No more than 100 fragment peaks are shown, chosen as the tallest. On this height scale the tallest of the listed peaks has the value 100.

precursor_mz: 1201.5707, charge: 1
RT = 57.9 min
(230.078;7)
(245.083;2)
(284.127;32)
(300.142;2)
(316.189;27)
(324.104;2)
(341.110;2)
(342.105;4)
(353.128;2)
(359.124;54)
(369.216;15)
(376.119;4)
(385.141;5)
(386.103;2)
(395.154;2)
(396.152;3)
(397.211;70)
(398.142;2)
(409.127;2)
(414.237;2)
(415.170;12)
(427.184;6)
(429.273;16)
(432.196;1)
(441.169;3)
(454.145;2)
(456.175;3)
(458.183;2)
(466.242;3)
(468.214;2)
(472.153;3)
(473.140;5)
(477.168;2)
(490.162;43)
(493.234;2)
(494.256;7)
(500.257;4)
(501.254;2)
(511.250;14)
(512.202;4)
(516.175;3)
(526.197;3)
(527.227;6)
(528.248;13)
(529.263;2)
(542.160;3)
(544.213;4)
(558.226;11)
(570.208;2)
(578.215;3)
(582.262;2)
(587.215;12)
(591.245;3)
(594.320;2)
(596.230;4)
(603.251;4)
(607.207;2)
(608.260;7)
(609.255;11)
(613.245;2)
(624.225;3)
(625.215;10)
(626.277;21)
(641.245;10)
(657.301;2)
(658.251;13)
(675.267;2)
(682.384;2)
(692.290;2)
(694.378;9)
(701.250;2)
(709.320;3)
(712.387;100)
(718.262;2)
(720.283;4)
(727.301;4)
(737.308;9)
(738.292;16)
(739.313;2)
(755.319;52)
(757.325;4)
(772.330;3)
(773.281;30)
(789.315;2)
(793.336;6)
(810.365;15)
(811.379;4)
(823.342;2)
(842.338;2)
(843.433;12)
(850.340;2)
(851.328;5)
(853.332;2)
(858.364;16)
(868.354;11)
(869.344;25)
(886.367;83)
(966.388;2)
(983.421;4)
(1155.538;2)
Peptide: NDEMPADLPSL
ID confidence: 0.90
Modifications: none | Formula: C50H80N12O20S | Monoisotopic mass: 1200.5333 Da | Mass error: +25.1 ppm | Intensity explained: 61% | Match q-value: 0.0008 | Protein match: Albumin (ALB, P02768) | Taxon: Homo sapiens | Residues the ladder does not order: N1-D2, S10-L11
Fragment ions:
- 230.078: b2
- 245.083: DE internal
- 284.127: PAD internal
- 300.142: MPA internal
- 316.189: y3
- 359.124: b3
- 376.119: DEM internal
- 397.211: PADL internal
- 415.170: MPAD internal
- 429.273: y4
- 490.162: b4
- 494.256: PADLP internal
- 587.215: b5
- 658.251: b6
- 694.378: y7-H2O
- 712.387: y7
- 773.281: b7
- 843.433: y8
- 858.364: a8
- 868.354: b8-H2O
- 869.344: b8-NH3
- 886.367: b8
- 966.388: b9-NH3
- 983.421: b9

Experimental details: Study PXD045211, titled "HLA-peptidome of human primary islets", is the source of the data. In terms of species, the sample is from Homo sapiens. Sample details: material: pancreatic islets; clinical group: non-diabetic donor; treatment: none (untreated); extract: HLA class I-bound peptides (W6/32 immunoprecipitation). Enzyme: none (no digestion step). The experiment used timsTOF SCP as its mass spectrometer.